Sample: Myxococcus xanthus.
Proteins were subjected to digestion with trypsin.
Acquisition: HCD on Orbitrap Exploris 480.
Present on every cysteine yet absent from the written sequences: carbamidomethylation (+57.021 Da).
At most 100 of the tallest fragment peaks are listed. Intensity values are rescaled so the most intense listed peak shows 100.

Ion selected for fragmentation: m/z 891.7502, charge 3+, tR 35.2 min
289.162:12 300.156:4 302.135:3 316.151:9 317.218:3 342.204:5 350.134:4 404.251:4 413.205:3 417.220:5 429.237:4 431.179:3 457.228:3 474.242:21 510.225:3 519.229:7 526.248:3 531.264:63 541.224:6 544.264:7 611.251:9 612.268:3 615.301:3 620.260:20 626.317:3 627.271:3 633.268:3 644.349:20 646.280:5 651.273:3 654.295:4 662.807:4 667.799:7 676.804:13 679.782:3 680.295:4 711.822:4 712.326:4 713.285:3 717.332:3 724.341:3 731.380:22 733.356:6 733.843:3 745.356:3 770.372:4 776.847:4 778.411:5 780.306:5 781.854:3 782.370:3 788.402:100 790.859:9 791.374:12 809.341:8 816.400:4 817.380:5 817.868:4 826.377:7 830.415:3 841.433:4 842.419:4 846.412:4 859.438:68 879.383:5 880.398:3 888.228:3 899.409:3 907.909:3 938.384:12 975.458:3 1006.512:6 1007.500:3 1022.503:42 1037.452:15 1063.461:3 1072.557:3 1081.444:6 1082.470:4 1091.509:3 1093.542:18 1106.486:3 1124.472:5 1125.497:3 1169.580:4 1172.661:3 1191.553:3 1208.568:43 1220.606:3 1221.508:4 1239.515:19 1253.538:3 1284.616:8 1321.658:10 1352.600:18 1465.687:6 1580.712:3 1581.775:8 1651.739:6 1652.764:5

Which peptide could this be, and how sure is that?
GTPTHDAEEVSDLIDAYAGSLGGQGGR (prob. 99%)

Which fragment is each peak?
y9 = 788.402; y10 = 859.438; y6 = 531.264; y13 = 1208.568; y11 = 1022.503; y8 = 731.380; y5 = 474.242; b12++ = 620.260; y7 = 644.349; b12 = 1239.515; b13 = 1352.600; y12 = 1093.542; b10 = 1037.452; b13++ = 676.804; b9 = 938.384; y3 = 289.162; y14 = 1321.658; b15++ = 790.859; internal EVS = 316.151; b12-H2O++ = 611.251; b8 = 809.341; b13-H2O++ = 667.799; b16++ = 826.377; b10++ = 519.229; b16 = 1651.739; b14 = 1465.687; b16-H2O++ = 817.380; internal DLI = 342.204; y4 = 417.220; b7 = 680.295; internal TPT = 300.156; y10-H2O = 841.433; internal SDLI = 429.237; y10-NH3 = 842.419; b12-H2O = 1221.508; internal DAY = 350.134; b15 = 1580.712; b22-H2O++ = 1091.509; internal DLID = 457.228; internal VSD = 302.135; b15-H2O++ = 781.854; b11-H2O = 1106.486; b17++ = 907.909; internal PTHDAE = 651.273; b14-H2O++ = 724.341; internal EVSD = 431.179; b10-H2O++ = 510.225

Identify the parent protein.
Peptidase M16 (BHS09_05870, A0AAE6FWR2), residues 582 to 608; it is shared, with other genes numbering 1.

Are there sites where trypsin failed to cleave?
Zero missed sites.

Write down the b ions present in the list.
b7, b8, b9, b10, b12, b13, b14, b15, b16 and b17.